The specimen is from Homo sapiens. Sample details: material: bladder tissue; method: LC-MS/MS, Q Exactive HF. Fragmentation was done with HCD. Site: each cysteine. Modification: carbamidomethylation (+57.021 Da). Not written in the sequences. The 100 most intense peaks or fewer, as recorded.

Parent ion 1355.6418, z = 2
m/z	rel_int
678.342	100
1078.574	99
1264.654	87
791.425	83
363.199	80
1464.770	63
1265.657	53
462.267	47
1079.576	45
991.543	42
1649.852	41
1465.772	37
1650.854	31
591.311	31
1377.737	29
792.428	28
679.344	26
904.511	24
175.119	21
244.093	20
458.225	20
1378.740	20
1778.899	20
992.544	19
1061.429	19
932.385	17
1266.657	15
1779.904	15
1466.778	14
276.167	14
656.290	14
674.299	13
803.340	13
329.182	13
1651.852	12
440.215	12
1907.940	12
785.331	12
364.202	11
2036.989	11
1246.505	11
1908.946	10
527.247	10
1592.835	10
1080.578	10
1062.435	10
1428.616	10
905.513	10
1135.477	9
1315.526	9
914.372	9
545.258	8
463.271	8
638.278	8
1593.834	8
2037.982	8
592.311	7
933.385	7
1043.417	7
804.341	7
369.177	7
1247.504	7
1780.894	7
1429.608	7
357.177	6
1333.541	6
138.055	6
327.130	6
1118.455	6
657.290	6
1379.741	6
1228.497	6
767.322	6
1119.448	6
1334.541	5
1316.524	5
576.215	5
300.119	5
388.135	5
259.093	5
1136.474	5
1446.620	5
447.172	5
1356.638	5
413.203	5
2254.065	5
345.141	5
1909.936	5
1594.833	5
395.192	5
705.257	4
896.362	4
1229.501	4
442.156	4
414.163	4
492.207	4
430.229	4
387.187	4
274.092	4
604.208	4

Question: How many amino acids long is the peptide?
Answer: Residues: 25.

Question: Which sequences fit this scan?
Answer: AGDLTSEEEEGQSLWSSILSEVSTR
Match confidence: confident

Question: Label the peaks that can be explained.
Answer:
  175.119 y1
  244.093 b3
  259.093 int(EE)
  276.167 y2
  329.182 a4
  357.177 b4
  363.199 y3
  364.202 y3 M+1
  387.187 int(GDLT)
  388.135 int(EEE)
  430.229 a5
  440.215 b5-H2O
  447.172 int(TSEE)
  458.225 b5
  462.267 y4
  463.271 y4 M+1
  527.247 b6-H2O
  545.258 b6
  591.311 y5
  592.311 y5 M+1
  656.290 b7-H2O
  657.290 b7-H2O M+1
  674.299 b7
  678.342 y6
  679.344 y6 M+1
  785.331 b8-H2O
  791.425 y7
  792.428 y7 M+1
  803.340 b8
  804.341 b8 M+1
  904.511 y8
  905.513 y8 M+1
  914.372 b9-H2O
  932.385 b9
  933.385 b9 M+1
  991.543 y9
  992.544 y9 M+1
  1043.417 b10-H2O
  1061.429 b10
  1062.435 b10 M+1
  1078.574 y10
  1079.576 y10 M+1
  1080.578 y10 M+2
  1118.455 b11
  1228.497 b12-H2O
  1229.501 b12-H2O M+1
  1246.505 b12
  1247.504 b12 M+1
  1264.654 y11
  1265.657 y11 M+1
  1266.657 y11 M+2
  1315.526 b13-H2O
  1316.524 b13-H2O M+1
  1333.541 b13
  1334.541 b13 M+1
  1377.737 y12
  1378.740 y12 M+1
  1379.741 y12 M+2
  1428.616 b14-H2O
  1429.608 b14-H2O M+1
  1446.620 b14
  1464.770 y13
  1465.772 y13 M+1
  1466.778 y13 M+2
  1592.835 y14
  1593.834 y14 M+1
  1594.833 y14 M+2
  1649.852 y15
  1650.854 y15 M+1
  1651.852 y15 M+2
  1778.899 y16
  1779.904 y16 M+1
  1780.894 y16 M+2
  1907.940 y17
  1908.946 y17 M+1
  1909.936 y17 M+2
  2036.989 y18
  2037.982 y18 M+1

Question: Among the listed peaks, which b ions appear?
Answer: b3, b4, b5, b6, b7, b8, b9, b10, b11, b12, b13 and b14.

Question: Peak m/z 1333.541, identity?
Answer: Identity of m/z 1333.541: b13 - the first 13 residues (AGDLTSEEEEGQS), charge 1+.